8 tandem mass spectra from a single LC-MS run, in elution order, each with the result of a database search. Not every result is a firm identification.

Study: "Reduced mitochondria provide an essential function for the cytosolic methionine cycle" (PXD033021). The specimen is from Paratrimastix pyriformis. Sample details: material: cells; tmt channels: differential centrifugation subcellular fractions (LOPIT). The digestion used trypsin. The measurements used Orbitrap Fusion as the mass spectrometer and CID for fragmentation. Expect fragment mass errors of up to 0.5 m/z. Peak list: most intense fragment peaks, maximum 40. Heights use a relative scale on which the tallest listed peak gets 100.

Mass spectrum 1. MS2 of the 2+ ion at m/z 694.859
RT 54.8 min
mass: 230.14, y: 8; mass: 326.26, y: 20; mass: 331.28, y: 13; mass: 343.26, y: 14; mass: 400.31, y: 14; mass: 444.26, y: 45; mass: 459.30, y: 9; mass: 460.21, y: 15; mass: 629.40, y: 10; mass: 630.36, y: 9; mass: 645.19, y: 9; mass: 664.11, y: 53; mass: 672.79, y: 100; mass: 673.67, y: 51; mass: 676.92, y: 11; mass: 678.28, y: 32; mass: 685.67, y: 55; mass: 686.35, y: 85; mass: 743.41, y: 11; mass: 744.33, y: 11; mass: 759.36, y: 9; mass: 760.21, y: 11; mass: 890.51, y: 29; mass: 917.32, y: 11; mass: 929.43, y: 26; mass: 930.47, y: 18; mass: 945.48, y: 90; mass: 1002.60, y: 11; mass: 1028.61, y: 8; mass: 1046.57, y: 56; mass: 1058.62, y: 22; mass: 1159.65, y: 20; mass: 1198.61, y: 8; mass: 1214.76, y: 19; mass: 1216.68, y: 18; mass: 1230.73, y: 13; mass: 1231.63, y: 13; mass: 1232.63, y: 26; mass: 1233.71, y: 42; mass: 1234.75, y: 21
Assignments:
326.26 y3-NH3
331.28 b1
343.26 y3
444.26 y4
459.30 b2
629.40 y6
685.67 p-H2O^2+
743.41 b4-NH3
744.33 y7
930.47 y8
945.48 b6
1028.61 b7-H2O
1046.57 b7
1058.62 y9
1214.76 b9
Suggested sequence: (+229.16)-TQWN(+0.98)GQTPAR
Reliability: 50%
Other contenders: (+229.16)-TQWNGQ(+0.98)TPAR [45%]
Positional isomers that this scan does not fully resolve.

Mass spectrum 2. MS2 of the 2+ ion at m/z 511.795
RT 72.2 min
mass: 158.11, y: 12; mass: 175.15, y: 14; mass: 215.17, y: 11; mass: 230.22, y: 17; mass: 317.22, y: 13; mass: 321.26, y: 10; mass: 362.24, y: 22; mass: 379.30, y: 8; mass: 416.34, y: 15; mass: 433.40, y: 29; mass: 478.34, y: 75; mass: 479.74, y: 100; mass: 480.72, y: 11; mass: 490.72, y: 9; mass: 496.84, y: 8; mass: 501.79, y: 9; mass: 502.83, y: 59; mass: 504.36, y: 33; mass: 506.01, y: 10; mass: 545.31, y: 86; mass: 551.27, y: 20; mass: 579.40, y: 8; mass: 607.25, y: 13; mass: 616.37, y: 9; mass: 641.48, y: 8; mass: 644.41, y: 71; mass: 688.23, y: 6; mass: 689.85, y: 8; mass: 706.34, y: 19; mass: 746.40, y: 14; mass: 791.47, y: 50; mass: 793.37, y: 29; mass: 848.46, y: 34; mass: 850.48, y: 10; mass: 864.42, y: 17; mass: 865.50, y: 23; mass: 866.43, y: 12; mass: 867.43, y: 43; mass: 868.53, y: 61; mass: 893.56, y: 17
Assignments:
158.11 y1-NH3
175.15 y1
215.17 y2-NH3
317.22 b1
362.24 y3-NH3
379.30 y3
416.34 b2
478.34 y4
502.83 p-H2O^2+
545.31 b3
607.25 y5
616.37 a4
644.41 b4
706.34 y6
791.47 b5
848.46 b6
Suggested sequence: (+229.16)-SVQ(+0.98)VFGR
Reliability: 99%
Other contenders: -

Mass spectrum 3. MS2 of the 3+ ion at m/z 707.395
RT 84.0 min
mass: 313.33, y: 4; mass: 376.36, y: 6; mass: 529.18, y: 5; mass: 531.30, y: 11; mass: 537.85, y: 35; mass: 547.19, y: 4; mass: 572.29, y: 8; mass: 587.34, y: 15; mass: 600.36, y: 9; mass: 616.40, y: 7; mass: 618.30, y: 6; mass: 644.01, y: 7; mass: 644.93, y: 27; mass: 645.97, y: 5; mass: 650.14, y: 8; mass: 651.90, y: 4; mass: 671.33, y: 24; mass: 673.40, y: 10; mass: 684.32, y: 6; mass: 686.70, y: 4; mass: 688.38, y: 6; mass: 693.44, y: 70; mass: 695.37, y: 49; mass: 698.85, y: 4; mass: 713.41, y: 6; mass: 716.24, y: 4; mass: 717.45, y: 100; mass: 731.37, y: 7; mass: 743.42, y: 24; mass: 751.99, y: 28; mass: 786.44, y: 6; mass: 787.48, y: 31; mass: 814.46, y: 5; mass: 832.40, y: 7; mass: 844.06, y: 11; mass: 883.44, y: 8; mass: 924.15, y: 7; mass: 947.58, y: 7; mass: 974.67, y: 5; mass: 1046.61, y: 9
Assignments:
376.36 y1
537.85 y5^2+
547.19 b5
587.34 y6^2+
600.36 b6-H2O
618.30 b6
644.93 y7^2+
650.14 y13^3+
693.44 b11-H2O^2+
695.37 y8^2+
713.41 b7-H2O
717.45 y4
731.37 b7
751.99 y9^2+
787.48 y10^2+
814.46 b8-H2O
832.40 b8
844.06 y11^2+
924.15 y12^2+
947.58 b9
974.67 y13^2+
1046.61 b10
Suggested sequence: TATC(+57.02)LALTDVK(+229.16)PEDK(+229.16)
Reliability: 99%
Other contenders: -

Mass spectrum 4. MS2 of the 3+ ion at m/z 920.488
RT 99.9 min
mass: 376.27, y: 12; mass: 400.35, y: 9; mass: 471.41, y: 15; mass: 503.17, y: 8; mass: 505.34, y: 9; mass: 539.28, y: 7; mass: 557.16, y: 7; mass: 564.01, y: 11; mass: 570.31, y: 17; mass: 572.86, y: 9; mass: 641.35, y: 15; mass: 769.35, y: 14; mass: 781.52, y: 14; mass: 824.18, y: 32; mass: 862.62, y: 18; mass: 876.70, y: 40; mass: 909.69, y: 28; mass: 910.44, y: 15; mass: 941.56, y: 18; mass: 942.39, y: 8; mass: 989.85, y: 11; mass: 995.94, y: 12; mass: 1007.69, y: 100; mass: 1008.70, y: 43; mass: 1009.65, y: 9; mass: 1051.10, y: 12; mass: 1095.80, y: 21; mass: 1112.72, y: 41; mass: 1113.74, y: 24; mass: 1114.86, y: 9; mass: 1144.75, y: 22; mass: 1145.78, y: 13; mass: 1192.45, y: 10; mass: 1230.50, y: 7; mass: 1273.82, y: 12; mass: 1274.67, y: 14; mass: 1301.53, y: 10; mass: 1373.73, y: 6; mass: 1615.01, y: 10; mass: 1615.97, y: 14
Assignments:
376.27 y1
400.35 b2
471.41 b3
505.34 y2
557.16 b10^2+
570.31 b4
572.86 y7^2+
641.35 b5
769.35 b6
781.52 y4
824.18 y11^2+
876.70 b15^2+
909.69 y13^2+
941.56 b8
942.39 b8 isotope
989.85 b17^2+
995.94 y15^2+
1007.69 y6
1008.70 y6 isotope
1112.72 b10
1113.74 b10 isotope
1144.75 y7 or y18^2+
1192.45 b20^2+
1273.82 y8
1615.01 b14
Suggested sequence: (+229.16)-AVAVAQGN(+0.98)GNPYIEHPEYLEK(+229.16) via the M+1 peak
Reliability: 85%
Other contenders: another sequence or form [15%]

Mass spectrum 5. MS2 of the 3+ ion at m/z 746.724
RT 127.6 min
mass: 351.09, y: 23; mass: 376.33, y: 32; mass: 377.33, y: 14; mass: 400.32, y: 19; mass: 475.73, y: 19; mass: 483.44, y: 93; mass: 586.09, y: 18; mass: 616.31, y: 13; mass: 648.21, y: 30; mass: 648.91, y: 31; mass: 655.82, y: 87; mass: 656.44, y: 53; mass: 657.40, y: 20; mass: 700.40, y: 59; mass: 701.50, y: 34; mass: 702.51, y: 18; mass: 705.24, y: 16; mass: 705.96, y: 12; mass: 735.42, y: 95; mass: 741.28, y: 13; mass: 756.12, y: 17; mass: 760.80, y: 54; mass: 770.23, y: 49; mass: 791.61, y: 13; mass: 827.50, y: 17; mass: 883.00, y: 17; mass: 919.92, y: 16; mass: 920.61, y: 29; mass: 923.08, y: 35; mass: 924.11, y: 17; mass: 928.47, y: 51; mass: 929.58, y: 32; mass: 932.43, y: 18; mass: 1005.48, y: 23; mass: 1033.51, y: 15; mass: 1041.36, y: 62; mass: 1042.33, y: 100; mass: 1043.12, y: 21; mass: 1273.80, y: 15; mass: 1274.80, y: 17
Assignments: none
Suggested sequence: unassigned

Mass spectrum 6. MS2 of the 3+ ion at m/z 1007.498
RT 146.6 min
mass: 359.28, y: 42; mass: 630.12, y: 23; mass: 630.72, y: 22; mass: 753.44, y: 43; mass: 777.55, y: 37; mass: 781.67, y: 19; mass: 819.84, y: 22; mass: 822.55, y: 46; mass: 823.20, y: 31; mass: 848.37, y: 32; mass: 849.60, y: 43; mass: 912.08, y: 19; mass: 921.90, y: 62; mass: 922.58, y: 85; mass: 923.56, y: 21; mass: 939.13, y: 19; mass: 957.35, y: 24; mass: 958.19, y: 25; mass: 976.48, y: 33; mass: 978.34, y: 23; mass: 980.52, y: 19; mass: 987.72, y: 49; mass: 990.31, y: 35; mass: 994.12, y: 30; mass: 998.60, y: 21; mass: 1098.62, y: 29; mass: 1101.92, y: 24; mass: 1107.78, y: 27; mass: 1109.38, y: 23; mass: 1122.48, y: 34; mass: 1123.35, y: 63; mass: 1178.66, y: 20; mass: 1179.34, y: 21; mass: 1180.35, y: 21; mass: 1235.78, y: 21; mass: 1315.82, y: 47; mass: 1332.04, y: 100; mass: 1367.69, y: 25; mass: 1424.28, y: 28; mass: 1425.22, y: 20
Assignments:
359.28 y3
753.44 b5
777.55 y7
822.55 b13^2+
848.37 y8
921.90 b15^2+
957.35 b16^2+
976.48 y9
987.72 b7
1098.62 b8-NH3
1107.78 y10
1122.48 b19^2+
1178.66 y11
1315.82 b10
1332.04 b23^2+
Suggested sequence: (+229.16)-GFGYVSFQTVEQAQAAMQAM(+15.99)N(+0.98)GVAIR
Reliability: 85%
Other contenders: another sequence or form [15%]

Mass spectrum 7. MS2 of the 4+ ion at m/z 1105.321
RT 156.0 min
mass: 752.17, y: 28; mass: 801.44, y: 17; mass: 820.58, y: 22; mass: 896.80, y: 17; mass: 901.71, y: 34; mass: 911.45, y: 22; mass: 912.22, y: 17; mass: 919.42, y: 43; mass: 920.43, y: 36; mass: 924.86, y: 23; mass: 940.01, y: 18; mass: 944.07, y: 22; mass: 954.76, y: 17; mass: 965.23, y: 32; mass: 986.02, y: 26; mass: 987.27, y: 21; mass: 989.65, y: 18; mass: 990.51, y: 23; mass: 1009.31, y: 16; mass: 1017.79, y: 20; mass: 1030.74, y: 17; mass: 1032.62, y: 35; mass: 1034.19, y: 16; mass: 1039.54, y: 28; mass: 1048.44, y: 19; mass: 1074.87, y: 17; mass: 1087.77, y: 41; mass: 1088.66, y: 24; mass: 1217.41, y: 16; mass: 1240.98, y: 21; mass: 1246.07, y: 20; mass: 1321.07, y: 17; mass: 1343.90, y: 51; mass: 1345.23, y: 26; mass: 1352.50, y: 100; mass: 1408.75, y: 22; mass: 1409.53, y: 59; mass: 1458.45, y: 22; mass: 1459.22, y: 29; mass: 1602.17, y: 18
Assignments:
752.17 b12^2+
820.58 b5
901.71 y23^3+
911.45 y14^2+
919.42 b6
990.51 y16^2+
1032.62 b7
1246.07 y21^2+ or b22-H2O^2+
1408.75 y24^2+ or y10-H2O
1458.45 y25^2+
Suggested sequence: (+229.16)-TDC(+57.02)TLVIGANDIVNPDALDNPASPIANM(+15.99)PVIHAWEAK(+229.16) via the M+1 peak
Reliability: 80%
Other contenders: another sequence or form [20%]

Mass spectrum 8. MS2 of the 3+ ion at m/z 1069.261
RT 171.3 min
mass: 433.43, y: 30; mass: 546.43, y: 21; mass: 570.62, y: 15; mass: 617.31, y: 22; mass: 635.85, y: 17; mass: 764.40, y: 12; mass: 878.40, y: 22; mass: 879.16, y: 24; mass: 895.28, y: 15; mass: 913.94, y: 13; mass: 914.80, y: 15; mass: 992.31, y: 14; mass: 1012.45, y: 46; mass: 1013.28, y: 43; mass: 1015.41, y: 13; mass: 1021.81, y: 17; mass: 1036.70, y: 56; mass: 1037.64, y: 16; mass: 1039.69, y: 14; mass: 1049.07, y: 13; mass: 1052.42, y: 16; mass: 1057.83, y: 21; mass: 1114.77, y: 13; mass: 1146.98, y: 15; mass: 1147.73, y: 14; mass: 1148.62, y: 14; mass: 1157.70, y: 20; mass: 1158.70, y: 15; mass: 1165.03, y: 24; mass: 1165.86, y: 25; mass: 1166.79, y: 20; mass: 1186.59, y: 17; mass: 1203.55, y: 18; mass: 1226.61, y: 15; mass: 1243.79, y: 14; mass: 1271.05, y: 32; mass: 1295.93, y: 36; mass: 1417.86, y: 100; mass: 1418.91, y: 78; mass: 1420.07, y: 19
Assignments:
433.43 y2
546.43 y3
617.31 y4
764.40 y5
895.28 y15^2+
913.94 b15^2+
1012.45 b17-H2O^2+
1146.98 y20^2+
1147.73 y9-H2O
1157.70 b9
1158.70 b9 isotope
1165.86 y9
1166.79 y9 isotope
1271.05 b10
1417.86 b11
1418.91 b11 isotope
Suggested sequence: (+229.16)-QPTAWTGSVLFPQIATLQGTN(+0.98)FALGK(+229.16)
Reliability: 45%
Other contenders: (+229.16)-QPTAWTGSVLFPQIATLQ(+0.98)GTNFALGK(+229.16) [20%]; (+229.16)-QPTAWTGSVLFPQ(+0.98)IATLQGTNFALGK(+229.16) [15%]; another sequence or form [20%]
Positional isomers that this scan does not fully resolve.